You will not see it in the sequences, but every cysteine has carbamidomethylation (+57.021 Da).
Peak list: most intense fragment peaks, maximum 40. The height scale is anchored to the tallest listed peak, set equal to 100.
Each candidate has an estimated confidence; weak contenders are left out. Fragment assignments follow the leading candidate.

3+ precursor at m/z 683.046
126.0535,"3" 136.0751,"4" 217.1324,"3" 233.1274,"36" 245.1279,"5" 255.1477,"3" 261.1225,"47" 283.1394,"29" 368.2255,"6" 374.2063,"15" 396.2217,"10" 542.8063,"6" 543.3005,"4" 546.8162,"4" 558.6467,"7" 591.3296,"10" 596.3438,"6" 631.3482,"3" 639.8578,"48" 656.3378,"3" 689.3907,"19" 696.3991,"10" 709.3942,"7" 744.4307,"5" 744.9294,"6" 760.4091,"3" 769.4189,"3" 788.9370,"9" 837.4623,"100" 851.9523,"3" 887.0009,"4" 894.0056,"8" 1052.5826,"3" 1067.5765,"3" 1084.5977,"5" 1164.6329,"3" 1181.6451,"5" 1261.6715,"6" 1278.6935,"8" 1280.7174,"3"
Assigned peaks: 837.4623 (y14++) | 639.8578 (y10++) | 261.1225 (b2) | 233.1274 (a2) | 283.1394 (internal PGQ) | 374.2063 (b3) | 591.3296 (y9++) | 396.2217 (internal LPGQ) | 696.3991 (y11++) | 788.9370 (y13++) | 1278.6935 (y10) | 894.0056 (y15++) | 558.6467 (y14+++) | 596.3438 (y15+++) | 1261.6715 (y10-NH3) | 542.8063 (y8++) | 1181.6451 (y9) | 1084.5977 (y8) | 136.0751 (Imm-Y) | 656.3378 (b6) | 769.4189 (b7) | 631.3482 (y10-NH3++) | 1067.5765 (y8-NH3) | 1164.6329 (y9-NH3)
What it could be:
1) PYLPGQLPPPPLYRPRW (prob. 90%)
Calculated mass: 2046.1203 Da
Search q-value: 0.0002
Source protein: Opiorphin prepropeptide (OPRPN, Q99935)
Taxon: Homo sapiens

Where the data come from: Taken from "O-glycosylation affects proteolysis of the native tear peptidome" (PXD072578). The origin of the sample is Homo sapiens. Sample conditions: material: tear fluid; extract: endogenous peptides (10 kDa filtrate). The samples were not digested with a protease. Spectra were acquired by HCD fragmentation; the instrument was Orbitrap Eclipse.